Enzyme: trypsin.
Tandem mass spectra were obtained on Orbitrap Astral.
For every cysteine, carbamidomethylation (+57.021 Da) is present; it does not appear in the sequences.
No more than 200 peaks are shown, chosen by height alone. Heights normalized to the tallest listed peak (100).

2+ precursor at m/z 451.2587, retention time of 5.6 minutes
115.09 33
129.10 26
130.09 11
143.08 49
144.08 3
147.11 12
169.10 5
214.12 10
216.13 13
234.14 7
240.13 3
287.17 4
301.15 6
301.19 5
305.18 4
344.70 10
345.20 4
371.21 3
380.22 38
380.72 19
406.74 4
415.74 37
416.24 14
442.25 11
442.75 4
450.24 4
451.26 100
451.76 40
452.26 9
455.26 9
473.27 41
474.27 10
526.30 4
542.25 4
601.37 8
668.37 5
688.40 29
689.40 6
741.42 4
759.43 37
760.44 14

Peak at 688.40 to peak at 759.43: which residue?
The residue mass of alanine (A) is 71.04, which matches the gap of 71.03.

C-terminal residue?
That is lysine (K).

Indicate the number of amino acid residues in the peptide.
It contains 10 residues.

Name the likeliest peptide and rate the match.
1) AAASKPAASK (0.99)

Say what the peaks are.
a2 115.09; y1-H2O 129.10; y1-NH3 130.09; b2 143.08; b2 13C 144.08; y1 147.11; int PA 169.10; b3 214.12; y2-H2O 216.13; y2 234.14; int PAA 240.13; y3-H2O 287.17; b4 301.15; y6++ 301.19; y3 305.18; y7++ 344.70; y7++ 13C 345.20; y8-H2O++ 371.21; y8++ 380.22; y8++ 13C 380.72; y9-H2O++ 406.74; y9++ 415.74; y9++ 13C 416.24; precursor-H2O++ 442.25; precursor-H2O++ 13C 442.75; precursor++ 451.26; precursor++ 13C 451.76; precursor++ 13C2 452.26; y5-H2O 455.26; y5 473.27; y5 13C 474.27; b6 526.30; y6 601.37; b8 668.37; y7 688.40; y7 13C 689.40; y8-H2O 741.42; y8 759.43; y8 13C 760.44

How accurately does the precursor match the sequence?
Using the theoretical m/z of 451.2587, one obtains an error of 0.0 ppm.

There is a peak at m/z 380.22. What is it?
What appears at m/z 380.22 is y8++, namely the last 8 residues (ASKPAASK), charge 2+.